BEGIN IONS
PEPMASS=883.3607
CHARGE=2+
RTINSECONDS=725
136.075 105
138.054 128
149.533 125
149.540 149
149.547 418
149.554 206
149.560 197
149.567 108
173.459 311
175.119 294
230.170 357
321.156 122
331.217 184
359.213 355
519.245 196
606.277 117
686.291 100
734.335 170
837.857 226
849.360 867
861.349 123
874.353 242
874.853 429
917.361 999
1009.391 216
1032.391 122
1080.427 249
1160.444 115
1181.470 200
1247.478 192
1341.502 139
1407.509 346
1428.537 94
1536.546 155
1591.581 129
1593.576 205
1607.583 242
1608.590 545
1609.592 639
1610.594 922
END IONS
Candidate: (+229.16)-EC(+57.02)SQDC(+57.02)ATC(+57.02)SYR
Match confidence: confident
Modified residues: a TMT 6/10/11-plex tag on the N-terminus, carbamidomethylation on C2, carbamidomethylation on C6 and carbamidomethylation on C9 | Calculated monoisotopic mass: 1764.7068 Da | Mass error: +0.0 ppm | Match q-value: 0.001 | From protein: Proenkephalin-A (PENK, P01210) | Protein positions: 25-36 | Organism: Homo sapiens | Cleavage: one end was not made by the enzyme | Residues the ladder does not order: none
Explained peaks: imm Y 136.075; y1+ 175.119; tag ion 230.170; y2-NH3+ 321.156; a1+ 331.217; b1+ 359.213; b2+ 519.245; b3+ 606.277; y5+ 686.291; b4+ 734.335; b5+ 849.360; parent-H2O++ 874.353; parent-NH3++ 874.853; y7+ 917.361; b6+ 1009.391; y8+ 1032.391; b7+ 1080.427; y9+ 1160.444; b8+ 1181.470; y10+ 1247.478; b9+ 1341.502; y11+ 1407.509; b10+ 1428.537

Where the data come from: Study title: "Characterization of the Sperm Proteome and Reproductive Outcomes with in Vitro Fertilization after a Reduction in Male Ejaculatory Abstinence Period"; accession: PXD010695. Biological source: Homo sapiens. Digestion enzyme: trypsin. Fragmentation was carried out by HCD, with Orbitrap Fusion as the instrument.